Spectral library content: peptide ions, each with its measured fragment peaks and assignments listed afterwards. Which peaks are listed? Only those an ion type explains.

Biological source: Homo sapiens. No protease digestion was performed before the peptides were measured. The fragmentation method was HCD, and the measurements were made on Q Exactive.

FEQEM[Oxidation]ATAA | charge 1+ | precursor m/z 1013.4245
101.071 [55.1%] <imm(Q)>
120.081 [30.7%] <imm(F)>
277.118 [56.8%] <b2>
302.116 [28.4%] <int M[Oxidation]AT-H2O>
320.127 [32.2%] <int M[Oxidation]AT>
330.111 [46.1%] <int EM[Oxidation]A-H2O>
348.121 [43.1%] <int EM[Oxidation]A>
405.141 [68.3%] <int QEM[Oxidation]>
405.179 [67.9%] <b3>
449.169 [41.5%] <int EM[Oxidation]AT>
462.201 [31.0%] <y5-H2O>
476.185 [30.0%] <int QEM[Oxidation]A>
480.213 [48.3%] <y5>
534.224 [81.4%] <b4>
617.259 [32.4%] <b5-CH4SO>
681.254 [86.5%] <b5>
688.291 [93.3%] <b6-CH4SO>
719.300 [29.2%] <y7-H2O>
724.296 [33.5%] <a6>
734.275 [30.1%] <b6-H2O>
752.292 [100.0%] <b6>
789.342 [57.5%] <b7-CH4SO>
835.330 [95.6%] <b7-H2O>
836.314 [28.6%] <b7-NH3>
853.340 [75.6%] <b7>
906.365 [79.1%] <b8-H2O>
924.372 [42.8%] <b8>
Estimated probability: 99%

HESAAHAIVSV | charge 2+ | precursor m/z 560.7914
84.045 [2.2%] <imm(E-H2O)>
86.097 [22.7%] <imm(L/I)>
102.055 [2.9%] <imm(E)>
110.072 [16.8%] <imm(H)>
118.087 [3.1%] <y1>
185.128 [2.6%] <int AI>
185.164 [1.8%] <int IV-CO>
187.108 [8.0%] <y2-H2O>
205.118 [9.5%] <y2>
213.160 [2.0%] <int IV>
239.114 [2.8%] <a2>
249.099 [2.1%] <b2-H2O>
267.109 [10.8%] <b2>
304.187 [3.1%] <y3>
317.140 [30.8%] <b6^2>
352.659 [100.0%] <b7^2>
409.201 [60.4%] <b8^2>
458.736 [22.5%] <b9^2>
493.246 [9.8%] <b10-H2O^2>
496.214 [5.1%] <b5>
502.251 [6.4%] <b10^2>
552.276 [3.0%] <precursor-NH3^2>
633.273 [4.6%] <b6>
676.312 [1.8%] <a7>
704.310 [10.7%] <b7>
817.395 [8.0%] <b8>
854.480 [2.4%] <y9>
916.468 [3.0%] <b9>
Estimated probability: 99%

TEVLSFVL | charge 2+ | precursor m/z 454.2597
72.082 [100.0%] <imm(V)>
86.097 [91.8%] <imm(L/I)>
120.081 [16.3%] <imm(F)>
132.102 [74.2%] <y1>
231.098 [11.5%] <b2>
231.171 [8.9%] <y2>
330.165 [13.1%] <b3>
443.250 [5.7%] <b4>
512.274 [7.6%] <b5-H2O>
659.341 [6.2%] <b6-H2O>
Estimated probability: 95%